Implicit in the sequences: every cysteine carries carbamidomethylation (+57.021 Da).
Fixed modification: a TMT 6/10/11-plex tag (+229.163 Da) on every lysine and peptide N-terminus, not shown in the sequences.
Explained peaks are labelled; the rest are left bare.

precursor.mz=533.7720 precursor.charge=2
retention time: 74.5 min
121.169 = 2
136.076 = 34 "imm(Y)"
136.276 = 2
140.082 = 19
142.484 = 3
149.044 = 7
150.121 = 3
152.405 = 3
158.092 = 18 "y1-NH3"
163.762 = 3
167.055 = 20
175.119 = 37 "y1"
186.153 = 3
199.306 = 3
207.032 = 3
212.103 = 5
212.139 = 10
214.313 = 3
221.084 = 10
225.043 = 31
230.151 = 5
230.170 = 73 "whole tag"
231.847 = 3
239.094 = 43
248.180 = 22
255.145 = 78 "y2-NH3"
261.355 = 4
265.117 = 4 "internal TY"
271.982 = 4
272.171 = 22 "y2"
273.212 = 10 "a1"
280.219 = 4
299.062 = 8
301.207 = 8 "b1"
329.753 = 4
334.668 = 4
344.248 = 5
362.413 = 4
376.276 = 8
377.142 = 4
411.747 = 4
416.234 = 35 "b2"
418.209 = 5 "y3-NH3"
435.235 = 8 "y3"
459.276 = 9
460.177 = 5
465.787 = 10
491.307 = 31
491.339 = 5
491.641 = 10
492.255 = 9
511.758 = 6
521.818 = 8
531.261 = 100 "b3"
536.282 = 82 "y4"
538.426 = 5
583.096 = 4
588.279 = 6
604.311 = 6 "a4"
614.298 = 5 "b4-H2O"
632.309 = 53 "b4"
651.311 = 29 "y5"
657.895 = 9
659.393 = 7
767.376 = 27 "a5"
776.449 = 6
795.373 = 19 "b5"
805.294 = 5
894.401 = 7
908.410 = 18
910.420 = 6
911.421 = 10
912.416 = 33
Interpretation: ADDTYPR
Chance of being right: 99%
Also possible: none
Modified residues: only the fixed ones; Molecular formula: C43[13C]4H72N11[15N]O16; Bond coverage: 6 of 6; Taxon: Homo sapiens; Neutral mass: 1065.529 Da; Termini: one end was not made by the enzyme; Order taken from the database: none

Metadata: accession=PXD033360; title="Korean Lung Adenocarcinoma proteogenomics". The analysed material came from Homo sapiens. Sample conditions: material: lung tissue; clinical group: never-smoker lung adenocarcinoma without EGFR or ALK alteration; extract: tryptic peptides, high-pH reversed-phase fraction, global proteome; fraction: 6. Peptides were generated by digestion with trypsin. Instrument used: Q Exactive. Fragmentation used: HCD.